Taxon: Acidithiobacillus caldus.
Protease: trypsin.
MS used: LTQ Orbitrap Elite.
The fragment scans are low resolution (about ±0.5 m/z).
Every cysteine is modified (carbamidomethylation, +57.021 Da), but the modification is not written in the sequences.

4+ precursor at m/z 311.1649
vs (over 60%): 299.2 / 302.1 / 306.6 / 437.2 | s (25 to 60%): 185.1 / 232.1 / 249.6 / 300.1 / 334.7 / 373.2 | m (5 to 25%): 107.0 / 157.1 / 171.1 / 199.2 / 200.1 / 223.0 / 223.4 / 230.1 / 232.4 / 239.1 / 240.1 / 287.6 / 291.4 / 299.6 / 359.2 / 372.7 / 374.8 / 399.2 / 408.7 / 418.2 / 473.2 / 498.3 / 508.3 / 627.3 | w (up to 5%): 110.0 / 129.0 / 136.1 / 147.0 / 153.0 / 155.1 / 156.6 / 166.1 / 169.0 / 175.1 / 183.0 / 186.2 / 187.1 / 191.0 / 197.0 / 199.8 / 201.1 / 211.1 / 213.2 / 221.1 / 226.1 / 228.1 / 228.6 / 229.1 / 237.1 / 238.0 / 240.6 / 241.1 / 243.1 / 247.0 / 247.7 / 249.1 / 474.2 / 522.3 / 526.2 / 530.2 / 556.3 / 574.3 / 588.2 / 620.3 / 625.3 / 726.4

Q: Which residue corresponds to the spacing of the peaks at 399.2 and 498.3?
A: The gap is 99.1, which matches valine (V), residue mass 99.1.

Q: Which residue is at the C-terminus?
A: Arginine, written R.

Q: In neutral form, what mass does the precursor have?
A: It comes to 1240.630 Da, via (m/z − 1.00728) × 4.

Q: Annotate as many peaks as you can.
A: 175.1 is y1+ +R, 399.2 is y3+ +SH, 498.3 is y4+ +V, 249.6 is y4++, 299.2 is y5++ +V, 334.7 is y6++ +A, 239.1 is b2+ +TH, 473.2 is b4+ +AY, 574.3 is b5+ +T, 287.6 is b5++, 372.7 is b7++ +AV, 627.3 is b6-H2O+, 157.1 is y1-H2O+ or y2++, 306.6 is precursor-H2O++++, 110.0 is H immonium

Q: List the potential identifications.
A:
* THAYTAVVSHR, 99%

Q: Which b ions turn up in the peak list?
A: b2, b4, b5 and b7.

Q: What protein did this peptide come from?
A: Enolase (eno, A0A1E7YMS9), residues 355 to 365.